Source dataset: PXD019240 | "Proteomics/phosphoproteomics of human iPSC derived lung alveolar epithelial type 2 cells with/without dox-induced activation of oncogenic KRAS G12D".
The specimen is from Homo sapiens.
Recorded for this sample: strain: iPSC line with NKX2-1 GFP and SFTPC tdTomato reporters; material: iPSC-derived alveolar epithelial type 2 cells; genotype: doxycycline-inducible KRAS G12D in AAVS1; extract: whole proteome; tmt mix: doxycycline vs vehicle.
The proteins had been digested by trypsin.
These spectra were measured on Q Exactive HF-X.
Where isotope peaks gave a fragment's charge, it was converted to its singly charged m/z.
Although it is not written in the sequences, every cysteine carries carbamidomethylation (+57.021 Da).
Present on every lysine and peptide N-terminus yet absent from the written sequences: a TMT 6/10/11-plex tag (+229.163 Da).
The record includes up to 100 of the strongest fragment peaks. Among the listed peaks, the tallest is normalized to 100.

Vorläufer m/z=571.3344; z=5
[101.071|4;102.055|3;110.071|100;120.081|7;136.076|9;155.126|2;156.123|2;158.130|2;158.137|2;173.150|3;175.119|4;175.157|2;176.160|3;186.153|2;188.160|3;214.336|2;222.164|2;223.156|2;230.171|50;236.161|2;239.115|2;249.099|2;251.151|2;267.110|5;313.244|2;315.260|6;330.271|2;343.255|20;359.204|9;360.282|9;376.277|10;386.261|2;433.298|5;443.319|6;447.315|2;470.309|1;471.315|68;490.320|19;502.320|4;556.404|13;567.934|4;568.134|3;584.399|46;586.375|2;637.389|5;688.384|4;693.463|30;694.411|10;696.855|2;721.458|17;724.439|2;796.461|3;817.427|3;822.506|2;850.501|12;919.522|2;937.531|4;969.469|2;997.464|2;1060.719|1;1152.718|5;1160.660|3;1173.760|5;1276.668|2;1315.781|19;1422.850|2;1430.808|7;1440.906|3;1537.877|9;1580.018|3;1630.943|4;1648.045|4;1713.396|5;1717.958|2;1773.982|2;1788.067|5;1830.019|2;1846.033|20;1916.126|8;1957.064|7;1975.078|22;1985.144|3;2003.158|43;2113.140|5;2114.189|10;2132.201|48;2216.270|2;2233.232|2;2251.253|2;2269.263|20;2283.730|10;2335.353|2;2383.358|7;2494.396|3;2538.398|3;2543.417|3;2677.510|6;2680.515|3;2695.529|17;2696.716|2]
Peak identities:
  101.07 Q immonium
  102.06 E immonium
  110.07 H immonium
  120.08 F immonium
  136.08 Y immonium
  223.16 internal LH-CO
  230.17 whole tag
  239.12 internal HE-CO
  249.10 internal HE-H2O
  251.15 internal LH
  267.11 internal HE
  315.26 a1
  343.26 b1
  376.28 y1
  433.30 y2
  443.32 a2
  471.32 b2
  490.32 y3
  556.40 a3
  567.93 p-NH3^5
  568.13 p-NH3^5+i
  584.40 b3
  637.39 y4
  688.38 internal SQKD
  693.46 a4
  694.41 y5
  721.46 b4
  822.51 a5
  850.50 b5
  919.52 b6-H2O
  937.53 b6
  1152.72 y7
  1315.78 y8
  1422.85 b8
  1430.81 y9
  1537.88 b9
  1788.07 y10
  1916.13 y11
  1985.14 y12-H2O
  2003.16 y12
  2114.19 y13-H2O
  2132.20 y13
  2216.27 b13
  2251.25 y14-H2O
  2269.26 y14
Peptide: LQLHESQKDYKTGFGGK, secure
Elemental formula: C118[13C]16H214N28[15N]4O35 | Calculated monoisotopic mass: 2851.6368 Da | Error: -0.4 ppm | Cleavages seen: 15 of 16 | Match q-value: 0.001 | From protein: Src substrate cortactin (CTTN, Q14247) | Taxon: Homo sapiens | Precursor neutral mass: 2851.636 Da | Order not shown by the fragments: K11-T12